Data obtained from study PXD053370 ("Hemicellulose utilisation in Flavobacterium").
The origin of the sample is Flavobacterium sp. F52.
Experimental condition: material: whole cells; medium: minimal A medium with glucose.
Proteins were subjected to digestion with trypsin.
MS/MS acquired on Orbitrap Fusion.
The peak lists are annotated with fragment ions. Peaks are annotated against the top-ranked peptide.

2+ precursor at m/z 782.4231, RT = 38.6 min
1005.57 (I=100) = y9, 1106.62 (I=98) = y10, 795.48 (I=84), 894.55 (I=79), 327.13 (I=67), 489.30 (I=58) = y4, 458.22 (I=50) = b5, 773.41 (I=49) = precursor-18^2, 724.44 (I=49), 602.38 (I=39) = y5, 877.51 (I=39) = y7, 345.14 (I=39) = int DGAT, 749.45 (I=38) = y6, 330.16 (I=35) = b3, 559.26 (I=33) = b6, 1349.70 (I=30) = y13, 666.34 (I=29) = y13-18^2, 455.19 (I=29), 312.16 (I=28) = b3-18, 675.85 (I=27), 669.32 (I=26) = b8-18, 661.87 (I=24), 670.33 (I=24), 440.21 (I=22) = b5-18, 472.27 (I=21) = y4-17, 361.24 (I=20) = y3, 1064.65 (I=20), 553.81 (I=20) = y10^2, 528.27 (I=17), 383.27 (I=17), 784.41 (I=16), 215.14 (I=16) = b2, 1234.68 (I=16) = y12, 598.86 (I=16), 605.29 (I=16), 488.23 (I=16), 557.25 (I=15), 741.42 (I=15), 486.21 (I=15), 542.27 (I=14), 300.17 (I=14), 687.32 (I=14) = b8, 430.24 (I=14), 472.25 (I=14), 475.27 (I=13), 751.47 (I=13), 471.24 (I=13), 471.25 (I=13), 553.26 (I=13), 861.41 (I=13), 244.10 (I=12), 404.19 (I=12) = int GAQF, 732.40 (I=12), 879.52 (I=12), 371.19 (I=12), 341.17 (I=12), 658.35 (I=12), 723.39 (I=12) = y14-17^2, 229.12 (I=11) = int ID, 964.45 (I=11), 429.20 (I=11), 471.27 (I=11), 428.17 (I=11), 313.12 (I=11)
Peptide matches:
1) TIDGATGAQFLQTLK - 99%
Modified residues: none | Share of listed intensity explained: 52% | Bonds covered: 9 of 14 | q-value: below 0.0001 | Residues whose order the peaks leave open: T1-I2, G4-A5, G7-A8, T13-K15